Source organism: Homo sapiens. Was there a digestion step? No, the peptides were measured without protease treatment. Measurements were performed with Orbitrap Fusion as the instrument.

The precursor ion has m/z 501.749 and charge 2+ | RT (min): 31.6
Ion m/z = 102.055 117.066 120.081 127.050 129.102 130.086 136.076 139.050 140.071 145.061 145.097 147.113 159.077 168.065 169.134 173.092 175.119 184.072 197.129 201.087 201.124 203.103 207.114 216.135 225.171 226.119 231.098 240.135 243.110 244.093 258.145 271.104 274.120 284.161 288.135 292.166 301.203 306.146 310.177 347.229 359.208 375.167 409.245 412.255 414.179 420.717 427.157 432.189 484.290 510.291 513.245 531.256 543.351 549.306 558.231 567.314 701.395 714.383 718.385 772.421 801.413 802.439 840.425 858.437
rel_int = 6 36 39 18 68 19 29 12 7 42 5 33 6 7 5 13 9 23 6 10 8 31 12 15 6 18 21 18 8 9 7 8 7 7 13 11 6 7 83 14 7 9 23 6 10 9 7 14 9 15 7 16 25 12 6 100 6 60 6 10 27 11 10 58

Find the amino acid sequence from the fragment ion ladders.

Neutral precursor mass: 1001.483 Da, from m/z 501.749 at charge 2+.

The y series goes from the C-terminus, and its starting value is water plus a proton (19.018):
y1 147.113: +128.095 = K
y2 310.177: +163.064 = Y
y3 409.245: +99.068 = V
y4 510.291: +101.046 = T
y5 567.314: +57.023 = G
y6 714.383: +147.069 = F
y7 801.413: +87.030 = S
y8 858.437: +57.024 = G
Taking the last y ion from MH+ leaves 144.05 = a gap, perhaps G + S

That gives [144.05 Da]GSFGTVYK; these steps do not settle the rest.

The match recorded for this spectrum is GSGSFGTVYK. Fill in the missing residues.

144.05: GS, 144.053 by calculation
The whole peptide comes to 1001.482 Da, against 1001.483 measured.

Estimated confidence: 0.99
Annotated peaks: 147.113: y1; 310.177: y2; 409.245: y3; 510.291: y4; 567.314: y5; 284.161: y5++; 714.383: y6; 801.413: y7; 858.437: y8; 145.061: b2; 129.102: y1-H2O; 130.086: y1-NH3; 292.166: y2-H2O; 549.306: y5-H2O; 840.425: y8-H2O; 420.717: y8-H2O++; 127.050: b2-H2O; 184.072: b3-H2O; 271.104: b4-H2O; 117.066: a2; 159.077: int. GT; 201.124: int. TV; 240.135: int. GTV-H2O; 258.145: int. GTV; 288.135: int. FGT-H2O; 306.146: int. FGT; 120.081: immonium F; 136.076: immonium Y